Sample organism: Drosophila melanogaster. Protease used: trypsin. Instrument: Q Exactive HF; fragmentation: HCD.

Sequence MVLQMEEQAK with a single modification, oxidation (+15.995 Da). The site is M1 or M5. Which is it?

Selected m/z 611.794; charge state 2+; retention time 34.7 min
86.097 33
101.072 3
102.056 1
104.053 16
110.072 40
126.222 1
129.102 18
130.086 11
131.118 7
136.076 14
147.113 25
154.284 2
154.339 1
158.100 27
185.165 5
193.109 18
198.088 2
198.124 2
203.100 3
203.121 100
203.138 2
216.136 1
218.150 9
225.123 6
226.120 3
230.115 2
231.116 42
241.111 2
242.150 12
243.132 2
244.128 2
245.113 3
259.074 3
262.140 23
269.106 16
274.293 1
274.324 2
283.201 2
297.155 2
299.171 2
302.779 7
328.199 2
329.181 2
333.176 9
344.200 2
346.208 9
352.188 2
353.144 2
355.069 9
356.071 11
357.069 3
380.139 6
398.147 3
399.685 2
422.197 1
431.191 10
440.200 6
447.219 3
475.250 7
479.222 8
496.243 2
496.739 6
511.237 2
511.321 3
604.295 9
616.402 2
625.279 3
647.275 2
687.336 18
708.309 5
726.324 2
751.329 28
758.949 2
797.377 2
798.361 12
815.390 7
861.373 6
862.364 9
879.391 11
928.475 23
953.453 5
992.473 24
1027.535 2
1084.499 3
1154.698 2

The signal assigned to b2 at 231.116, y6 at 751.329 and y8 at 992.473 is compatible with M5 and not with M1. The site turns out to be M5: MVLQM(ox)EEQAK.

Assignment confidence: near certain
Annotated peaks: 86.097 -> immonium L/I; 101.072 -> immonium Q; 102.056 -> immonium E; 104.053 -> immonium M; 129.102 -> y1-H2O; 130.086 -> y1-NH3; 147.113 -> y1; 203.121 -> a2; 218.150 -> y2; 231.116 -> b2; 242.150 -> internal-LQ; 328.199 -> y3-H2O; 329.181 -> y3-NH3; 344.200 -> b3; 346.208 -> y3; 431.191 -> y7-H2O(2+); 440.200 -> y7(2+); 475.250 -> y4; 496.739 -> y8(2+); 604.295 -> y5; 687.336 -> y6-CH4SO; 751.329 -> y6; 815.390 -> y7-CH4SO; 861.373 -> y7-H2O; 862.364 -> y7-NH3; 879.391 -> y7; 928.475 -> y8-CH4SO; 992.473 -> y8
Apparently also in the isolation window: HMELNTYADK [z=2] - 262.140 -> y2; 269.106 -> b2; 333.176 -> y3; 398.147 -> b3; 496.243 -> y4; 511.237 -> b4; 625.279 -> b5; 726.324 -> b6; 953.453 -> y8; 1084.499 -> y9